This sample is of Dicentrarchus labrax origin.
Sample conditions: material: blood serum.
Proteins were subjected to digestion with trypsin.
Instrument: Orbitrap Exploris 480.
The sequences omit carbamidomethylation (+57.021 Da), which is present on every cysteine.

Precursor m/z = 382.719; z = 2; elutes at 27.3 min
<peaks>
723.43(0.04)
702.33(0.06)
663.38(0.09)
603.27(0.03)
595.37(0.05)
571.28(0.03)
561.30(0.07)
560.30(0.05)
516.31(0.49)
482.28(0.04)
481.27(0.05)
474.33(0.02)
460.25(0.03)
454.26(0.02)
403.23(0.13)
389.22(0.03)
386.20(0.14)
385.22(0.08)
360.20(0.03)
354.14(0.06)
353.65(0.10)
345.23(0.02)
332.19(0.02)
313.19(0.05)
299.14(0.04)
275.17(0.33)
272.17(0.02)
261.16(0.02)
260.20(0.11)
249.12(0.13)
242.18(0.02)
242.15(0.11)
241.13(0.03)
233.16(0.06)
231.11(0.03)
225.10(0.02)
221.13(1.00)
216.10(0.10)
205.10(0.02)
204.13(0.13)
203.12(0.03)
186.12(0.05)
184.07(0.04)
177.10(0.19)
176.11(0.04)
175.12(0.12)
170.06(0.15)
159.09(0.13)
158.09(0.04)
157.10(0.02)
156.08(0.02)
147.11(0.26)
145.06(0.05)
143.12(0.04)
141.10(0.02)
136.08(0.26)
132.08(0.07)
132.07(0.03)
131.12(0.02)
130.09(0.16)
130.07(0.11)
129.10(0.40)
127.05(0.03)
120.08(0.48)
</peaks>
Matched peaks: immonium F (120.08); y1-H2O (129.10); y1-NH3 (130.09); y1 (147.11); y2-H2O (186.12); y2 (204.13); a2 (221.13); b2-H2O (231.11); int. FL-CO (233.16); int. LQ (242.15); b2 (249.12); int. FL (261.16); y3 (275.17); int. LQA (313.19); y4-H2O (385.22); y4-NH3 (386.20); int. FLQ (389.22); y4 (403.23); int. FLQA (460.25); y5 (516.31); y6 (663.38)
Match: TFLQAGK [0.99]
Modifications: none
Formula: C35H57N9O10
Monoisotopic mass: 763.4228 Da
Share of listed intensity explained: 63%
Backbone bonds with an ion: 6 of 6
Measured neutral mass: 763.423 Da